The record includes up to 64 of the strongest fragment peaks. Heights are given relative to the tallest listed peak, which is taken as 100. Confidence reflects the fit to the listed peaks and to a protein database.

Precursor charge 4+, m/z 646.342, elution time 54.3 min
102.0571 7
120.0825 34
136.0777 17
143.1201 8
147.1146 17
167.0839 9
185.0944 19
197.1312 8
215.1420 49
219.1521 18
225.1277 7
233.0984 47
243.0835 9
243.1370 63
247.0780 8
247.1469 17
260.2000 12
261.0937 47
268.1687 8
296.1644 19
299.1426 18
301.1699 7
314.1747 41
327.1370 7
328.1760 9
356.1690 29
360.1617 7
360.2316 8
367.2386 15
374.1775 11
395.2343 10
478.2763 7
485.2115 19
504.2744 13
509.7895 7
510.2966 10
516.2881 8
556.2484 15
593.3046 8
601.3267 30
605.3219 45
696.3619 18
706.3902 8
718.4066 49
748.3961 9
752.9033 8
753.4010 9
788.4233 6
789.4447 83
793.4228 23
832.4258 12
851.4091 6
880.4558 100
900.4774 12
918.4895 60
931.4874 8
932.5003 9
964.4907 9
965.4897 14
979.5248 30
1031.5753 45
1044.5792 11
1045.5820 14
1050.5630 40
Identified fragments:
* 120.0825 = Imm-F
* 601.3267 = y5
* 696.3619 = b12²⁺
* 147.1146 = y1
* 1045.5820 = b9-H2O isotope
* 504.2744 = y4
* 1044.5792 = b9-H2O
* 753.4010 = b13²⁺ isotope
* 748.3961 = y6
* 752.9033 = b13²⁺
* 247.0780 = b2
* 102.0571 = Imm-E
* 301.1699 = y5²⁺
* 360.1617 = b3
* 788.4233 = b14²⁺
Putative peptide: DMLLNKPIHDVDIATSAFPEEVK
Certainty: 90%
Modifications: none
Elemental formula: C115H184N28O37S
Calculated mass: 2581.3098 Da
Share of listed intensity explained: 15%
Bonds covered: 9 of 22
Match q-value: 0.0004
Observed mass: 2581.339 Da
Order not fixed by the main ion series: D1-M2, L4-D12, T15-A17, E20-V22
Probable second peptide in the scan: ELAVSSLDSMIK, charge 2, m/z 646.85; its peaks: b2 243.1370, y2 260.2000, b3 314.1747, y4 478.2763, y5 593.3046, y6 706.3902, y7 793.4228, y8 880.4558, y9 979.5248, y10 1050.5630

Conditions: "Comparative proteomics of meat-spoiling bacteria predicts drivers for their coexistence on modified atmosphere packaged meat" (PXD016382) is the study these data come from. Cleavage enzyme: trypsin. Spectra were acquired by HCD fragmentation; the instrument was Q Exactive HF-X.